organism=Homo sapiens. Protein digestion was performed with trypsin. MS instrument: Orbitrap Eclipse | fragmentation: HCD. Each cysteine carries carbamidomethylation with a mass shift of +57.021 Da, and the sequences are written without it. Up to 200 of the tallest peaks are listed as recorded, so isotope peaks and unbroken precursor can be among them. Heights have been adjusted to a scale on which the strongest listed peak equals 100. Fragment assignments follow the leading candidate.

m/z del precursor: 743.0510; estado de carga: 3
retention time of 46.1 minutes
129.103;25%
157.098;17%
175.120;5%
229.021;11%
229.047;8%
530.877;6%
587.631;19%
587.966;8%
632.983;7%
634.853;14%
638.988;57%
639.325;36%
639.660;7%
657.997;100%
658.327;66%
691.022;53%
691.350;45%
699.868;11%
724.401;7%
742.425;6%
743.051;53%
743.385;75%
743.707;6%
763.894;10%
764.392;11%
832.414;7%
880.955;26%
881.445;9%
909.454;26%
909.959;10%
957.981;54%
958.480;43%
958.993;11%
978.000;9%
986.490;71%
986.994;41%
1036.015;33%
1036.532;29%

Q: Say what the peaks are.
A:
175.120	y1
724.401	y7
634.853	y11++
763.894	y13++
832.414	y14++
880.955	y15++
909.454	y16++
957.981	y17++
986.490	y18++
657.997	y18+++
1036.015	y19++
691.022	y19+++
157.098	b2
129.103	a2
743.051	p+++
658.327	y18+++ M+1
743.385	p+++ M+1
764.392	y13++ M+1
909.959	y16++ M+1
958.480	y17++ M+1
986.994	y18++ M+1

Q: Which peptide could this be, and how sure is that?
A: GVVGPGPHEEQRPYPQGLPGR, probability 0.99